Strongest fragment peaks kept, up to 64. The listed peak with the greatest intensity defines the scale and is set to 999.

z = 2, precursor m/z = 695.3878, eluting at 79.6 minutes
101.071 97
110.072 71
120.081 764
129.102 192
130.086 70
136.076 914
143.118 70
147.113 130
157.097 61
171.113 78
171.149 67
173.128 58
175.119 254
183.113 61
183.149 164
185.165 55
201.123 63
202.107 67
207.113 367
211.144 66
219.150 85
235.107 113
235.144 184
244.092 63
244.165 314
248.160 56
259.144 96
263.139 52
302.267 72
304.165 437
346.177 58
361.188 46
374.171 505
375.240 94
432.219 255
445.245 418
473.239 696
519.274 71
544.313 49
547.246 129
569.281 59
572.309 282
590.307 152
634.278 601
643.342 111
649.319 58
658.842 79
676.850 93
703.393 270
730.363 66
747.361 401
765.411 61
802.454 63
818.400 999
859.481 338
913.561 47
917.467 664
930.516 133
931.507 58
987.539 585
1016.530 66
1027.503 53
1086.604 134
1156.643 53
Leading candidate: VGFVGAGVIAAAMAR
P(correct): 99%
Modified residues: none; Molecular formula: C62H104N18O16S; Precursor mass error: +0.9 ppm; Bonds covered: 10 of 14; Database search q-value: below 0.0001; Neutral mass: 1388.761 Da; Residues whose order the peaks leave open: V1-G2, A11-A14
Explained peaks: 175.12 -> y1; 519.27 -> y5; 590.31 -> y6; 703.39 -> y7; 802.45 -> y8; 859.48 -> y9; 930.52 -> y10; 987.54 -> y11; 1086.60 -> y12; 157.10 -> b2; 304.17 -> b3; 129.10 -> a2; 361.19 -> internal GFVG; 120.08 -> F immonium

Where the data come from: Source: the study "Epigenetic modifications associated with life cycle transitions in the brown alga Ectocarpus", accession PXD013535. Species of origin: Ectocarpus siliculosus. Recorded for this sample: strain: Ec32; material: histones from isolated nuclei; extract: acid-extracted histones, SDS-PAGE gel band, protease digest. Digestion: trypsin. Precursors were fragmented using HCD; instrument: Q Exactive HF-X.